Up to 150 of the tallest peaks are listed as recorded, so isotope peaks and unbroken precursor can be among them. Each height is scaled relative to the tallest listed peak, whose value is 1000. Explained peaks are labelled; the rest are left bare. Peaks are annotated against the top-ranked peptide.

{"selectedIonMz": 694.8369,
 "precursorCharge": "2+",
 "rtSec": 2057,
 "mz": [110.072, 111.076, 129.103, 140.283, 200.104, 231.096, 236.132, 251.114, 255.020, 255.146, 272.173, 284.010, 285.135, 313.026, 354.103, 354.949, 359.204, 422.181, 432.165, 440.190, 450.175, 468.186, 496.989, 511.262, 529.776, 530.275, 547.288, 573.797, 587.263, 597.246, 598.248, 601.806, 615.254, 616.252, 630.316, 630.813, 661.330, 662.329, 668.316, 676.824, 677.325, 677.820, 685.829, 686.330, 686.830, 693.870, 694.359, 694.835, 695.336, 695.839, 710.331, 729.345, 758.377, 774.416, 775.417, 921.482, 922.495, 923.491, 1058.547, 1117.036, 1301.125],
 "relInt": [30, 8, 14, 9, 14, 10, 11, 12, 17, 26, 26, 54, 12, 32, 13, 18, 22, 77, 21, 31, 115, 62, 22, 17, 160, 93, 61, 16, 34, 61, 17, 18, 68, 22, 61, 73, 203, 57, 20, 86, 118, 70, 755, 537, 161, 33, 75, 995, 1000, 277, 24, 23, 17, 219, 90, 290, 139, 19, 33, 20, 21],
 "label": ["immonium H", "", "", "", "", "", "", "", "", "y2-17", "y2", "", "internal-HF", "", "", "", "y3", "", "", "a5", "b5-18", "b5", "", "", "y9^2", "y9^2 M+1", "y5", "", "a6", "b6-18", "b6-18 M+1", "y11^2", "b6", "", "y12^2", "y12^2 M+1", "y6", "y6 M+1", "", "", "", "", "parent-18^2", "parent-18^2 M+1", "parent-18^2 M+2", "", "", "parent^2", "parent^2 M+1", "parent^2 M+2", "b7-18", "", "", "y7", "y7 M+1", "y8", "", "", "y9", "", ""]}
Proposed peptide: EGGSHFINTSSPR
Certainty: near certain, 99%
Modified residues: none; Chemical formula: C58H89N19O21; Bonds covered: 9 of 12; Protein match: F-box-like/WD repeat-containing protein TBL1X (TBL1X, O60907); Protein positions: 35-47; Protein's organism: Homo sapiens; Neutral mass: 1387.659 Da; Stretches of unproven order: G3-S4, T9-S10, P12-R13

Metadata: Species of origin: Homo sapiens. Protease for the digest: trypsin. Fragmentation used: HCD.